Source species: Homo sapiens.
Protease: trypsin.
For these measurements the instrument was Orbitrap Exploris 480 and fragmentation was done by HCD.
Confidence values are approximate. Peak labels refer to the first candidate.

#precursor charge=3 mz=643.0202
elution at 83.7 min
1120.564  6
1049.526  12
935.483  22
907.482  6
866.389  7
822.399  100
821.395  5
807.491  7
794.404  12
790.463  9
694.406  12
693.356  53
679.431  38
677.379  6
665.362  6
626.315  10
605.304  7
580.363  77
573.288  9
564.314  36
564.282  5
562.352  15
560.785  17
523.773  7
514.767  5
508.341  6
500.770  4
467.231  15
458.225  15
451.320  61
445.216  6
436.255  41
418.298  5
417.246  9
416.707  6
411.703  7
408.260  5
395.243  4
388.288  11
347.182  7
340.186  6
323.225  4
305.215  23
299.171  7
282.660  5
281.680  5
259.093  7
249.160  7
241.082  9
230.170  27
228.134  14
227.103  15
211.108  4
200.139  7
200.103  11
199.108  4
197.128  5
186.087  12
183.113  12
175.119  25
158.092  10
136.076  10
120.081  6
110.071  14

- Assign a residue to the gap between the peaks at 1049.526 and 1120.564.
  Gap of 71.038 observed, consistent with residue mass 71.037 for alanine (A).

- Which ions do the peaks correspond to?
  451.320 y1 +K[TMTpro], 580.363 y2 +E, 679.431 y3 +V, 807.491 y4 +Q, 436.255 b1 +[TMTpro]-M, 564.314 b2 +Q, 693.356 b3 +E, 822.399 b4 +E, 935.483 b5 +L, 1049.526 b6 +N, 1120.564 b7 +A, 562.352 y2-H2O, 281.680 y2-H2O²⁺, 790.463 y4-NH3, 395.243 y4-H2O²⁺, 408.260 a1, 665.362 a3, 794.404 a4, 907.482 a5, 158.092 internal NA-CO, 186.087 internal NA, 200.103 internal AQ, 200.139 internal LN-CO, 228.134 internal LN, 241.082 internal EE-H2O, 259.093 internal EE, 299.171 internal LNA, 305.215 intact tag

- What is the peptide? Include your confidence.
  #1 [TMTpro]-MQEELNAQVEK[TMTpro] (confidence 0.99)